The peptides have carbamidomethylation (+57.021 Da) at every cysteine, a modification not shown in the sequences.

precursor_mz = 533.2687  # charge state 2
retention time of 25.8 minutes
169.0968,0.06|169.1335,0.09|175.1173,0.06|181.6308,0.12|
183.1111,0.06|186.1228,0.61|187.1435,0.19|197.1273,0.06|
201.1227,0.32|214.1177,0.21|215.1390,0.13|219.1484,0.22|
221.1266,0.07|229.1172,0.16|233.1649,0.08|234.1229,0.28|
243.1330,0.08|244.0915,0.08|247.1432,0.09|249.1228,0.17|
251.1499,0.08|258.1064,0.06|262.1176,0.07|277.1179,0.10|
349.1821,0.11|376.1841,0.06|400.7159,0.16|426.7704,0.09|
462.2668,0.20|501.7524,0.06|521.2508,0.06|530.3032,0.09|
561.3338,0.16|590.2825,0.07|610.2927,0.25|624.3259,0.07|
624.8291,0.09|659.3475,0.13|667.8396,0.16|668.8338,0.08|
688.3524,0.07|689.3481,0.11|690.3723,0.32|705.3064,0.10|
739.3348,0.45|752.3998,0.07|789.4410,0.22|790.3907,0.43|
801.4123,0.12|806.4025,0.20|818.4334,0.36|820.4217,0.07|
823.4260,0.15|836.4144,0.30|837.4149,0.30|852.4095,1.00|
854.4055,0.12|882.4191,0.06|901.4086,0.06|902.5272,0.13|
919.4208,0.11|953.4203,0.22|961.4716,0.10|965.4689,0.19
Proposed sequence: NVLEFNSSR 80%
Ions assigned: a2 (186.12) | y6 (739.33) | y5 (610.29) | b2 (214.12) | y3 (349.18) | y1 (175.12)

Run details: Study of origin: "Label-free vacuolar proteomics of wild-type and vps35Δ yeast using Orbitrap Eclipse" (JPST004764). Species sampled: Saccharomyces cerevisiae. Sample details: strain: BY4741; material: isolated vacuoles; genotype: vps35 deletion; time: stationary phase. The peptides come from proteins digested with trypsin. Fragmentation: HCD; instrument: Orbitrap Eclipse.